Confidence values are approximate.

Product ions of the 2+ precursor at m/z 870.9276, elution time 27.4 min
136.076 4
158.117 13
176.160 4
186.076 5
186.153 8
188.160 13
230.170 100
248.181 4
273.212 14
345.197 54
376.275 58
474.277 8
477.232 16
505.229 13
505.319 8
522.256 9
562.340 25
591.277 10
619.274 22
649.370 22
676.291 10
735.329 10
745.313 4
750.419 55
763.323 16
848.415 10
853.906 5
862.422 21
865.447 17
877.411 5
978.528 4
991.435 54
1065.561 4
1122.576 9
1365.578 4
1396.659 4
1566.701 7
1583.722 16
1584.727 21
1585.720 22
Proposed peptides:
  [TMT6plex]-DC[Carbamidomethyl]NGSLDTSGEK[TMT6plex], 99%
Mods: a TMT 6/10/11-plex tag on the N-terminus, carbamidomethylation on C2 and a TMT 6/10/11-plex tag on K12; Elemental formula: C64[13C]8H119N17[15N]2O28S; Matched intensity: 78%; Bond coverage: 11 of 11; Protein match: Sodium channel protein type 4 subunit alpha (Scn4a, Q9ER60); Protein positions: 500-511; Neutral mass: 1739.841 Da; Order not fixed by the main ion series: none
Fragment ions:
376.275 → y(1)
505.319 → y(2)
562.340 → y(3)
649.370 → y(4)
750.419 → y(5)
865.447 → y(6)
978.528 → y(7)
1065.561 → y(8)
1122.576 → y(9)
1396.659 → y(11)
345.197 → b(1)
505.229 → b(2)
619.274 → b(3)
676.291 → b(4)
763.323 → b(5)
991.435 → b(7)
1365.578 → b(11)
848.415 → y(6)-NH3
745.313 → b(5)-H2O
477.232 → a(2)
591.277 → a(3)
735.329 → a(5)
862.422 → p-NH3^2
230.170 → tag ion

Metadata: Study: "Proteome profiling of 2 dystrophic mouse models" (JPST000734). The sample under study is from Mus musculus. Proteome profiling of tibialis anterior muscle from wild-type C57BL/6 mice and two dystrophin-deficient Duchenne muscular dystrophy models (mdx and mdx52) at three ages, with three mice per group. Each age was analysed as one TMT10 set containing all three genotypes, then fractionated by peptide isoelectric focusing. Peptides were generated by digestion with trypsin. These are HCD spectra acquired on Q Exactive.